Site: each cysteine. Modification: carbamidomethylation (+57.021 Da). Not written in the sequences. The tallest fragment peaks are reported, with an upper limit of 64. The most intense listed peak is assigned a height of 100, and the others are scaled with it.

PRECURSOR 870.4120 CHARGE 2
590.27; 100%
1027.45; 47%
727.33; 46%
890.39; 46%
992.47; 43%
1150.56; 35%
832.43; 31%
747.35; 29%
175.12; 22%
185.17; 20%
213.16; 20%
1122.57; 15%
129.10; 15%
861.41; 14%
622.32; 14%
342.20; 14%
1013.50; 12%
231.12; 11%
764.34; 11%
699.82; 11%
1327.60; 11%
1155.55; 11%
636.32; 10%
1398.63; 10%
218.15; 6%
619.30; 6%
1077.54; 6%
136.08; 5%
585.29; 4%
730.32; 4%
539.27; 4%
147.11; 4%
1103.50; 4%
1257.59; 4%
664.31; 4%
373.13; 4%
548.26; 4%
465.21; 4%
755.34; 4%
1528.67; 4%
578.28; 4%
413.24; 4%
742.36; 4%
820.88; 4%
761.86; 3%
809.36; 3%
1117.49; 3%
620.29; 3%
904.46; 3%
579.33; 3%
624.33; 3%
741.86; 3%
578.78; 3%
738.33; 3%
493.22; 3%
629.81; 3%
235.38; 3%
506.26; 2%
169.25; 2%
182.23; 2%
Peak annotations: 175.12 y1 +R | 493.22 y4 +SCA | 590.27 y5 +P | 727.33 y6 +H | 890.39 y7 +Y | 1027.45 y8 +H | 1155.55 y9 +K | 578.28 y9²⁺ | 1327.60 y11 +GD | 664.31 y11²⁺ | 1398.63 y12 +A | 699.82 y12²⁺ | 764.34 y13²⁺ +E | 820.88 y14²⁺ +L | 213.16 b2 +VL | 342.20 b3 +E | 413.24 b4 +A | 585.29 b6 +GD | 1013.50 b9 +KHY | 1150.56 b10 +H | 755.34 y13-H2O²⁺ | 832.43 b8-H2O | 185.17 a2 | 1122.57 a10 | 861.41 p-H2O²⁺ | 373.13 EAGD internal | 136.08 Imm-Y
Interpretation: VLEAGDKHYHPSCAR
Estimated probability: 0.90
Calculated mass: 1738.8209 Da
Mass error: -6.6 ppm
Bond coverage: 11 of 14
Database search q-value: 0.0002

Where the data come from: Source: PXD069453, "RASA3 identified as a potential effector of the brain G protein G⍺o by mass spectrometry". Species sampled: Mus musculus. Recorded for this sample: material: whole brain lysate immunoprecipitate; treatment: anti-Gαo IP, GTPγS; dose: 100 µM nucleotide; extract: gel plug in-gel tryptic digest. For digestion, trypsin was used. Run on Q Exactive Plus, fragmented with HCD.